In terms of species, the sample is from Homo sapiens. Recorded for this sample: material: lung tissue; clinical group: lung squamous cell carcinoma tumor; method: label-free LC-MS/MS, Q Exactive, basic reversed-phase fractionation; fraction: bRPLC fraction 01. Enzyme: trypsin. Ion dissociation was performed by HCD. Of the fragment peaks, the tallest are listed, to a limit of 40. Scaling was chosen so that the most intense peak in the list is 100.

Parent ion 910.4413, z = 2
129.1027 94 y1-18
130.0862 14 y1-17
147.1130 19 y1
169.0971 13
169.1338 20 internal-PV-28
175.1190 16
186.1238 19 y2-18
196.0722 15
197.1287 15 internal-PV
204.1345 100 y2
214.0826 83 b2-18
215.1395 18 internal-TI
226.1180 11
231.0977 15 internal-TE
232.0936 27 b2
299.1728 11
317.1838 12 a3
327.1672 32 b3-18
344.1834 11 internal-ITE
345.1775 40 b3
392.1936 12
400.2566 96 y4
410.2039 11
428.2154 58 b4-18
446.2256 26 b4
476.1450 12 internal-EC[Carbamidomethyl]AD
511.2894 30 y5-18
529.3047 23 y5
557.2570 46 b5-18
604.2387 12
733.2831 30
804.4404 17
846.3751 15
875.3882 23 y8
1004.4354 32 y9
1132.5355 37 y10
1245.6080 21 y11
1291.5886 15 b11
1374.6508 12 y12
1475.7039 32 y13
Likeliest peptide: [Carbamyl]-STITEIKEC[Carbamidomethyl]ADEPVGK
Probability correct: 0.99
Other contenders: -
Elemental formula: C75H126N20O30S
Monoisotopic mass: 1818.8669 Da
Error: +0.6 ppm
Bond coverage: 11 of 15
Species: Homo sapiens